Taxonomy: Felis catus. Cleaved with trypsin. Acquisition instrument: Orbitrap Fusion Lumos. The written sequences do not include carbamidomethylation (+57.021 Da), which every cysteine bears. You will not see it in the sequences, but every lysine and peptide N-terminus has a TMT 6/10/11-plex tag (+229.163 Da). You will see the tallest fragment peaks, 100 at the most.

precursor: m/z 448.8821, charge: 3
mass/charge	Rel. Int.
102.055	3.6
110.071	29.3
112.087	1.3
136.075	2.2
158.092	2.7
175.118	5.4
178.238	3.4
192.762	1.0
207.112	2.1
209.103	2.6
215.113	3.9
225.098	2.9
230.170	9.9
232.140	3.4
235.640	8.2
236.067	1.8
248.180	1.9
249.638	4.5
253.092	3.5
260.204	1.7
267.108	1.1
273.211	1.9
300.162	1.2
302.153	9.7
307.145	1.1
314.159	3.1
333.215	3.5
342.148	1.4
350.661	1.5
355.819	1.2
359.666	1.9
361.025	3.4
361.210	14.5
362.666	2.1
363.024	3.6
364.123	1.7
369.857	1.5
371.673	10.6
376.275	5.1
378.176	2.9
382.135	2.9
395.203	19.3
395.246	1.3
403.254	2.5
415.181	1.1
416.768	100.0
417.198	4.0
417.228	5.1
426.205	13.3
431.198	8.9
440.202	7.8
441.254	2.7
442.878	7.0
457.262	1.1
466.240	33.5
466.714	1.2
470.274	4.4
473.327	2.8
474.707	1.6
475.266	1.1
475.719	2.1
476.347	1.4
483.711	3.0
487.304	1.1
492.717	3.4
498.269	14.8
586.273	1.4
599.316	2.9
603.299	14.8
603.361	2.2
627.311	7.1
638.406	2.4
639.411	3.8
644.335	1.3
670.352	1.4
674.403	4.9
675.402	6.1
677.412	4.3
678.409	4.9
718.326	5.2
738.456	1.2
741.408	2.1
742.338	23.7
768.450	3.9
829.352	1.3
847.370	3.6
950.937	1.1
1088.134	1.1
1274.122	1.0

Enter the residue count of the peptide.
Residues: 9.

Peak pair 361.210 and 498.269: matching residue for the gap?
The gap comes to 137.059. The residue that fits is histidine (H), residue mass 137.059.

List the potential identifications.
MHEDHAYGR
Certainty: 0.99

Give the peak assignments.
466.240 is y4; 110.071 is immonium H; 742.338 is b4; 395.203 is y3; 498.269 is b2; 603.299 is y5; 361.210 is b1; 371.673 is b4 2+; 230.170 is whole tag; 302.153 is y5 2+; 431.198 is b5-H2O 2+; 440.202 is b5 2+; 627.311 is b3; 442.878 is precursor-H2O 3+; 175.118 is y1; 718.326 is y6; 249.638 is b2 2+; 470.274 is a2; 215.113 is y2-NH3; 847.370 is y7; 102.055 is immonium E; 253.092 is DH internal; 333.215 is a1; 492.717 is y8 2+; 232.140 is y2; 314.159 is b3 2+; 483.711 is y8-H2O 2+; 225.098 is DH-CO internal; 599.316 is a3; 382.135 is HED internal; 378.176 is y3-NH3; 158.092 is y1-NH3; 209.103 is HA internal; 136.075 is immonium Y; 362.666 is b4-H2O 2+; 475.719 is b6 2+; 359.666 is y6 2+; 364.123 is HED-H2O internal; 350.661 is y6-H2O 2+; 586.273 is y5-NH3; 112.087 is immonium R-NH3; 829.352 is y7-H2O; 466.714 is b6-H2O 2+; 267.108 is HE internal; 415.181 is y7-H2O 2+

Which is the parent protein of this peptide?
Sarcosine dehydrogenase (SARDH, A0ABI7VTS0), residues 602 to 610.

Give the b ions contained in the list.
b1, b2, b3, b4, b5 and b6.

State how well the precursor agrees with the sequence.
Theoretical m/z = 448.8821, thus error = +0.1 ppm.